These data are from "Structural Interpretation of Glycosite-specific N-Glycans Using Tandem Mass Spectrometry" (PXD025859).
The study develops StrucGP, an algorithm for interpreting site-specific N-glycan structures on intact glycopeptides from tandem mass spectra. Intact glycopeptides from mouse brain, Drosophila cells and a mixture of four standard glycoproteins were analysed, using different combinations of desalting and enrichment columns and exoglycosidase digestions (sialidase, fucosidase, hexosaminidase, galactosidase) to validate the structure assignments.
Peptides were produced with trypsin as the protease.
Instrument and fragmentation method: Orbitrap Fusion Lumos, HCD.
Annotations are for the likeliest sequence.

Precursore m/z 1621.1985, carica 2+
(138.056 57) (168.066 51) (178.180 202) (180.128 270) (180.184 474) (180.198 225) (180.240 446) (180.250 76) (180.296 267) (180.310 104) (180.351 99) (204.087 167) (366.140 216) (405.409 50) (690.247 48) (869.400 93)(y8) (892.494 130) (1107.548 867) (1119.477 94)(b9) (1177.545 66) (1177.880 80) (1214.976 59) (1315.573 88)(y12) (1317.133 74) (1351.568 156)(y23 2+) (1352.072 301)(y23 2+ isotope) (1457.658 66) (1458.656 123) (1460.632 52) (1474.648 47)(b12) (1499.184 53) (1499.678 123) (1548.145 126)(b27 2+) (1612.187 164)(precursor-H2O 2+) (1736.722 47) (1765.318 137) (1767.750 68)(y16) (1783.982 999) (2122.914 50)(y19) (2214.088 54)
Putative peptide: MTVAHMWFDNQIHEADTTEDQSGTSFDK [about even, 60%]; or other [about even, 40%]
Observed mass: 3240.382 Da